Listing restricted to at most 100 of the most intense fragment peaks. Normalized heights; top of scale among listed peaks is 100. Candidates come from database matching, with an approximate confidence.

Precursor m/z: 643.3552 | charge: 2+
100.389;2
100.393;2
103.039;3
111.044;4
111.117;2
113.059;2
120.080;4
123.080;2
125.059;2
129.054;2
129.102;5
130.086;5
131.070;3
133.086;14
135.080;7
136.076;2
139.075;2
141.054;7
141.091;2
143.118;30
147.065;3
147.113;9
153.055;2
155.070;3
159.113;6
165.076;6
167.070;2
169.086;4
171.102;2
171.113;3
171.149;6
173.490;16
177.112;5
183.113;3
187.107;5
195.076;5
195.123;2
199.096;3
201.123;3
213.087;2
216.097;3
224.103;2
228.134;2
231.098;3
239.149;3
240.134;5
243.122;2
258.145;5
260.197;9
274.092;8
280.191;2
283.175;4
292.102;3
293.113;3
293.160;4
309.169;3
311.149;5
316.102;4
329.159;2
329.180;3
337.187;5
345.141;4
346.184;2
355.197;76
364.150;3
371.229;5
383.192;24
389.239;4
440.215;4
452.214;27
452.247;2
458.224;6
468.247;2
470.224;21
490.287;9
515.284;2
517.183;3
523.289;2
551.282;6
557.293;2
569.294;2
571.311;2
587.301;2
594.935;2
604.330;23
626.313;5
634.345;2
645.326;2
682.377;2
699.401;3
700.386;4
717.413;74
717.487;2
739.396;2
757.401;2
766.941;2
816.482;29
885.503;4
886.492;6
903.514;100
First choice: [-17.0265]-QTGISVLNTEIK [secure]
PTMs: cyclisation to pyroglutamate on the N-terminus | Formula: C56H96N14O20 | Monoisotopic mass: 1284.6925 Da | Explained intensity: 72% | Precursor neutral mass: 1284.696 Da | Order not fixed by the main ion series: Q1-T2, G3-I4
Fragment ions:
| m/z | ion |
|---|---|
| 903.514 | y8 |
| 355.197 | a4 |
| 717.413 | y6 |
| 143.118 | int(GI-28) |
| 816.482 | y7 |
| 452.214 | b5-18 |
| 383.192 | b4 |
| 604.330 | y5 |
| 470.224 | b5 |
| 260.197 | y2 |
| 490.287 | y4 |
| 147.113 | y1 |
| 886.492 | y8-17 |
| 159.113 | int(SV-28) |
| 551.282 | b6-18 |
| 458.224 | int(LNTE) |
| 129.102 | y1-18 |
| 371.229 | y3-18 |
| 240.134 | int(GIS-18) |
| 258.145 | int(GIS) |
| 187.107 | int(SV) |
| 130.086 | y1-17 |
| 195.076 | b2-18 |
| 885.503 | y8-18 |
| 345.141 | int(NTE) |
| 389.239 | y3 |
| 700.386 | y6-17 |
| 231.098 | int(TE) |
| 183.113 | int(IS-18) |
| 216.097 | int(NT) |
| 699.401 | y6-18 |
| 329.180 | int(LNT) |
| 171.113 | int(GI) |
| 201.123 | int(IS) |
| 213.087 | b2 |
| 682.377 | b7 |
| 228.134 | int(LN) |
| 587.301 | y5-17 |
| 634.345 | precursor-18^2+ |
| 569.294 | b6 |

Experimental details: The enzyme used for digestion was trypsin. Fragmentation by HCD; spectra measured on Orbitrap Fusion.